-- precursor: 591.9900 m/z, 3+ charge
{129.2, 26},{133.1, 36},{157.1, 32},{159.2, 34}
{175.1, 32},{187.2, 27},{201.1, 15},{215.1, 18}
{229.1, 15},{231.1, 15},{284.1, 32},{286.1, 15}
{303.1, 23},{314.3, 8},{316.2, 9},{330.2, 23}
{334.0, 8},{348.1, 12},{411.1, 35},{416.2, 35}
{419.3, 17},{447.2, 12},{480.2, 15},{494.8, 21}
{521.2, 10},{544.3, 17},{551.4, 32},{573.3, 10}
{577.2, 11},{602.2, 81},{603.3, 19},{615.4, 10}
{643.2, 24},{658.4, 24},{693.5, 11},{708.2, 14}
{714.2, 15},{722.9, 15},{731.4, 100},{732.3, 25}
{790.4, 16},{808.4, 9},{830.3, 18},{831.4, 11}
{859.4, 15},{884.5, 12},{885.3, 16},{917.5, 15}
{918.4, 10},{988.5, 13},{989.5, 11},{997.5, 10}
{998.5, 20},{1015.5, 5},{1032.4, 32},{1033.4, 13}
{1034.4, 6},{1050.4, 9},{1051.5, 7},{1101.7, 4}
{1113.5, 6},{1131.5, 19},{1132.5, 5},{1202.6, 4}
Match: LGLYPVVDSVQWIER - 99%
Mods: none
Molecular formula: C83H128N20O23
Precursor mass error: +1.2 ppm
Cleavages seen: 9 of 14
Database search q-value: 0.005
Measured neutral mass: 1772.948 Da
Annotation: 157.1 (y1-H2O+), 159.2 (imm W), 175.1 (y1+), 284.1 (b3+), 286.1 (y2-H2O+), 447.2 (b4+), 544.3 (b5+), 577.2 (b11-H2O++), 643.2 (b6+), 714.2 (y5-NH3+), 731.4 (y5+), 732.3 (y5+ 13C), 830.3 (y6+), 831.4 (y6+ 13C), 917.5 (y7+), 918.4 (y7+ 13C), 1032.4 (y8+), 1033.4 (y8+ 13C), 1113.5 (y9-H2O+), 1131.5 (y9+), 1132.5 (y9+ 13C)

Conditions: Proteolysis: trypsin. Spectra were recorded on Orbitrap Fusion using HCD fragmentation. MS2 resolution: low (0.5 m/z tolerance).